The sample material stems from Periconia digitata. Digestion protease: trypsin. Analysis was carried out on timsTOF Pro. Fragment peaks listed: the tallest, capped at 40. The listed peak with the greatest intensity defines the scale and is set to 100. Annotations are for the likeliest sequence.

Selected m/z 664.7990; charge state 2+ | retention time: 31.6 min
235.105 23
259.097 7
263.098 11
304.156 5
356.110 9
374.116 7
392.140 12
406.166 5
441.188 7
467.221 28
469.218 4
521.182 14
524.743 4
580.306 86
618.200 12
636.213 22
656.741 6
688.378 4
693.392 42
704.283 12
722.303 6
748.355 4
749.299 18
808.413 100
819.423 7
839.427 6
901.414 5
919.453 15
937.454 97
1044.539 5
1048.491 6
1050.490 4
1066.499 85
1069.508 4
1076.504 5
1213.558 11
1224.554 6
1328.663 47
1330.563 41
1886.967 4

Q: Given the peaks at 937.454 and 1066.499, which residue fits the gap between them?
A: Measured gap 129.045 versus residue mass 129.043: a match to glutamate (E).

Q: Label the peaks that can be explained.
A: 304.156 [y2 +ER]; 467.221 [y3 +Y]; 580.306 [y4 +I]; 693.392 [y5 +I]; 808.413 [y6 +D]; 937.454 [y7 +E]; 1066.499 [y8 +E]; 1213.558 [y9 +F]; 263.098 [b2 +DF]; 392.140 [b3 +E]; 521.182 [b4 +E]; 636.213 [b5 +D]; 749.299 [b6 +I]; 919.453 [y7-H2O]; 1048.491 [y8-H2O]; 524.743 [y8-H2O²⁺]; 618.200 [b5-H2O]; 235.105 [a2]; 374.116 [int. EED]

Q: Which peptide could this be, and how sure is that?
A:
* DFEEDIIYER, secure

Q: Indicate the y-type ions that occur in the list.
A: y2, y3, y4, y5, y6, y7, y8 and y9.

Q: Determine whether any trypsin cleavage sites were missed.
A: No site was missed.

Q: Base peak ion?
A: What appears at m/z 808.413 is y6, namely the last 6 residues (DIIYER), charge 1+.